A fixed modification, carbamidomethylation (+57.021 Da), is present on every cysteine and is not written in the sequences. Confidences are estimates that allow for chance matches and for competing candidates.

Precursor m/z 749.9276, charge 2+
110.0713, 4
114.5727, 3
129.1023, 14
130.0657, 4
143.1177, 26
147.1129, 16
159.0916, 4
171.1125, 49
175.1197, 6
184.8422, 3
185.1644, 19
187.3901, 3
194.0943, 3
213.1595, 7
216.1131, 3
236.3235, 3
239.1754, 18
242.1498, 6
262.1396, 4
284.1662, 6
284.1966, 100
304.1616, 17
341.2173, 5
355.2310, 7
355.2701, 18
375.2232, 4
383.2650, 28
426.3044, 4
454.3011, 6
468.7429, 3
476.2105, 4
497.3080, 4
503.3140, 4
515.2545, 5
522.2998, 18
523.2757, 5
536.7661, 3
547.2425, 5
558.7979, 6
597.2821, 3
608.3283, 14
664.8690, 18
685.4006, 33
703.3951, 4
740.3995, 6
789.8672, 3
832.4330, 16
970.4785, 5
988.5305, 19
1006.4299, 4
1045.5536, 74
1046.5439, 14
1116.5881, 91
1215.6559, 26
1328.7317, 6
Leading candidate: AVLVAGGVEAEKLDK
Posterior probability: 99%
Mods: none
Calculated mass: 1497.8403 Da
Precursor error: +0.3 ppm
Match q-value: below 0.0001
Protein match: DNA-directed RNA polymerase subunit beta (rpoB, P0A8V4)
Position in protein: 977-991
Protein's organism: Escherichia coli
Identified fragments: y1 +K = 147.1129; y2 +D = 262.1396; y3 +L = 375.2232; y4 +K = 503.3140; y6 +AE = 703.3951; y7 +E = 832.4330; y9 +GV = 988.5305; y10 +G = 1045.5536; y10^2 = 523.2757; y11 +A = 1116.5881; y11^2 = 558.7979; y12 +V = 1215.6559; y12^2 = 608.3283; y13 +L = 1328.7317; y13^2 = 664.8690; b2 +AV = 171.1125; b3 +L = 284.1966; b4 +V = 383.2650; b5 +A = 454.3011; y1-H2O = 129.1023; a2 = 143.1177; a4 = 355.2701; a5 = 426.3044; internal-VL-CO = 185.1644; internal-VL = 213.1595; internal-LVAG = 341.2173

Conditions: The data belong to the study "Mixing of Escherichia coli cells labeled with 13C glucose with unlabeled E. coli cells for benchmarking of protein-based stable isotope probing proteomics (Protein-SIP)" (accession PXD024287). The origin of the sample is Escherichia coli. Sample details: strain: K-12; material: cell pellet; medium: M9 minimal medium with glucose. Digest: trypsin. MS instrument: Q Exactive Plus | fragmentation: HCD.